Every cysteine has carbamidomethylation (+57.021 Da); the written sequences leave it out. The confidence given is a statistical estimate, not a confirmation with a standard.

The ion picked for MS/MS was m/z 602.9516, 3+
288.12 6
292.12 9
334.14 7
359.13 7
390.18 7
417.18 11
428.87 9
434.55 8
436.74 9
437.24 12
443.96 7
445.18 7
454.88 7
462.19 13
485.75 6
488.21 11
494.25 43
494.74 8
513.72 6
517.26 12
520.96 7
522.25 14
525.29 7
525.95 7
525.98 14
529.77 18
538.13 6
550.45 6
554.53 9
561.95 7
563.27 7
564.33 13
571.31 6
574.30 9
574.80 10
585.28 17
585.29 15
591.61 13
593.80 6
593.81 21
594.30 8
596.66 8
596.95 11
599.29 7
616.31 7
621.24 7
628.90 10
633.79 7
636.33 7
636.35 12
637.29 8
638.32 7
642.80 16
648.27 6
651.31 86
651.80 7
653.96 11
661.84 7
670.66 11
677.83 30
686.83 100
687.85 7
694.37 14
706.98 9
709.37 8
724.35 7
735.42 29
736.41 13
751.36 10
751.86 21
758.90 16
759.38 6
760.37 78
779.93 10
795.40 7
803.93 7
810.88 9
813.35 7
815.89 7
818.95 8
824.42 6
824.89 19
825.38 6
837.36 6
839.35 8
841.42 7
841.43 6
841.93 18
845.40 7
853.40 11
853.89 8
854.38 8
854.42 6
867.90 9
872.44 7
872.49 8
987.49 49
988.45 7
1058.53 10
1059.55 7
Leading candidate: TGEFADQAN[Deamidated]HVNALYR
Probability correct: 0.98
Modified residues: deamidation on N9 | Share of listed intensity explained: 50% | Protein: Gelsolin-like domain-containing protein (NEF87_004102, A0ABY6HY72) | Observed mass: 1805.833 Da | Order not fixed by the main ion series: N12-R16
Peak assignments: [(636.35, "y_5"), (735.42, "y_6"), (872.49, "y_7"), (436.74, "y_7++"), (987.49, "y_8"), (494.25, "y_8++"), (1058.53, "y_9"), (529.77, "y_9++"), (593.81, "y_10++"), (651.31, "y_11++"), (686.83, "y_12++"), (760.37, "y_13++"), (824.89, "y_14++"), (853.40, "y_15++"), (288.12, "b_3"), (485.75, "y_8-NH3++"), (585.29, "y_10-NH3++"), (642.80, "y_11-NH3++"), (677.83, "y_12-H2O++"), (751.36, "y_13-H2O++"), (751.86, "y_13-NH3++"), (815.89, "y_14-H2O++"), (417.18, "b_4-H2O"), (488.21, "b_5-H2O"), (596.95, "p-H2O+++")]

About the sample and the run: The biological source of the sample is Candidatus Lokiarchaeum ossiferum. Recorded for this sample: material: formaldehyde-crosslinked cell lysate; treatment: anti-Lokiactin antibody pull-down; extract: immunoprecipitation, on-bead digest. Proteolysis was carried out with trypsin. Note that the instrument was timsTOF HT.